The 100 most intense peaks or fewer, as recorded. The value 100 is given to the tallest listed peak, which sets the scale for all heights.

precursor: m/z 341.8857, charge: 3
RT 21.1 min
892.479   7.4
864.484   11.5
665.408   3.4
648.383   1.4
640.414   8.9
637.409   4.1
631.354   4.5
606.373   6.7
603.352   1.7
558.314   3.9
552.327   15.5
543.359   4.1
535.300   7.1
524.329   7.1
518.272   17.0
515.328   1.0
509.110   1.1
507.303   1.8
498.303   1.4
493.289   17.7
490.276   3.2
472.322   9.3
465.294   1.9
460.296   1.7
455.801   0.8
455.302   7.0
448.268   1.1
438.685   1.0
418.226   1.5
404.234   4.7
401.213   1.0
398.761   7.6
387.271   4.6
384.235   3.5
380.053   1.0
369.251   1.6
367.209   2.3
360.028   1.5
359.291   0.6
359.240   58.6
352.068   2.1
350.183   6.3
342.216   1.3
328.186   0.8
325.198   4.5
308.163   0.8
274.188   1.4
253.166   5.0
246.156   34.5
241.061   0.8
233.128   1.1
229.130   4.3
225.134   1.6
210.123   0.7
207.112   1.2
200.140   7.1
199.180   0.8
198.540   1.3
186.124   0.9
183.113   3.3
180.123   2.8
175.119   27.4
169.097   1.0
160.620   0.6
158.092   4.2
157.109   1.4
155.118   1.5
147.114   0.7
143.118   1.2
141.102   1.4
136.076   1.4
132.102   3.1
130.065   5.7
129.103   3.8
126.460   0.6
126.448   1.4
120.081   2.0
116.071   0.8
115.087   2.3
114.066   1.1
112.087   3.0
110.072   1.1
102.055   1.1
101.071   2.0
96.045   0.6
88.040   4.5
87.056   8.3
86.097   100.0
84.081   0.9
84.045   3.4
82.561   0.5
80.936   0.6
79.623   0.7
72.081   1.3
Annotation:
175.119  y_1
246.156  y_2
359.240  y_3
180.123  y_3(2+)
472.322  y_4
543.359  y_5
640.414  y_6
398.761  y_7(2+)
455.302  y_8(2+)
384.235  b_3
552.327  b_5
665.408  b_6
157.109  y_1-H2O
158.092  y_1-NH3
229.130  y_2-NH3
210.123  b_2-H2O
367.209  b_3-NH3
535.300  b_5-NH3
648.383  b_6-NH3
87.056  a_1
200.140  a_2
524.329  a_5
637.409  a_6
141.102  int PA-CO
169.097  int PA
325.198  int RPA
369.251  int AIIA
86.097  imm. L/I
112.087  imm. R-NH3
455.801  y_8(2+) M+1
Assignment: NLRPAIIAR (confidence 0.99)
Monoisotopic mass: 1022.6349 Da
Backbone bonds with an ion: 8 of 8
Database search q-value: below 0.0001
Organism: Sordaria macrospora

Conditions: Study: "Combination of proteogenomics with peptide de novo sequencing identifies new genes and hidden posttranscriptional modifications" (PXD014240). The sample was sourced from Sordaria macrospora. Recorded for this sample: strain: R19027 (wild type); genotype: wild type; genome: PRJNA391581; material: mycelium; time: 7 days; medium: BMM liquid medium; method: trypsin digestion, pH 8. Enzymatic digestion was performed using trypsin.